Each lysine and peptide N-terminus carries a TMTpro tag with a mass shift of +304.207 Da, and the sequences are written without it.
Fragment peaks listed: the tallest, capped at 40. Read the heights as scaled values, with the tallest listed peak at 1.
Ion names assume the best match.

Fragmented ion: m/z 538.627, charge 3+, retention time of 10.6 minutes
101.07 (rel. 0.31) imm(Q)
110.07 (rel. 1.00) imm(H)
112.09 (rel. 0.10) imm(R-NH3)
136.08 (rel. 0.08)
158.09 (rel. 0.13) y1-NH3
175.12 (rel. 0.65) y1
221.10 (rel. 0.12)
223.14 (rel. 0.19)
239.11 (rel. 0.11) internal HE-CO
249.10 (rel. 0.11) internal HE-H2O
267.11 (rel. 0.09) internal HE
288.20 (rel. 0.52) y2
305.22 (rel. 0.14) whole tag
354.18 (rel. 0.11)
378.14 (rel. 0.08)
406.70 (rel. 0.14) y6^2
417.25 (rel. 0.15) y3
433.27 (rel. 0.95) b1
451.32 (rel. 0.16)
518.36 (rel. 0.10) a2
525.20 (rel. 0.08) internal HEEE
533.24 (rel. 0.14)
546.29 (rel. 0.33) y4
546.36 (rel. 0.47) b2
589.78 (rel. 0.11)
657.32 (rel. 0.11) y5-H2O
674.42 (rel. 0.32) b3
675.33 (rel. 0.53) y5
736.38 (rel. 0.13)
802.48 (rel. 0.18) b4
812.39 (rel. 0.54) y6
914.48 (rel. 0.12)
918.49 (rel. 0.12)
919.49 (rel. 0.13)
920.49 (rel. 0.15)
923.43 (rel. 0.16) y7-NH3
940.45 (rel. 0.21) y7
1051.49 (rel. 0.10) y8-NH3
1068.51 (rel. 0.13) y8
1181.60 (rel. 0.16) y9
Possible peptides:
- QLQQHEEELR - 0.99
Modifications: only the fixed ones; Formula: C62[13C]7H113N19[15N]2O23; Monoisotopic mass: 1612.8494 Da; Cleavages seen: 9 of 9; Source protein: Small ribosomal subunit protein mS31 (Mrps31, Q61733); Residues: 169-178

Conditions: The sample was taken from Mus musculus. Recorded for this sample: run type: fraction series; material: white adipose tissue; fraction: basic pH reverse phase fraction 12. Digestion was done with trypsin. The instrument in this experiment was Q Exactive HF; ions were fragmented by HCD.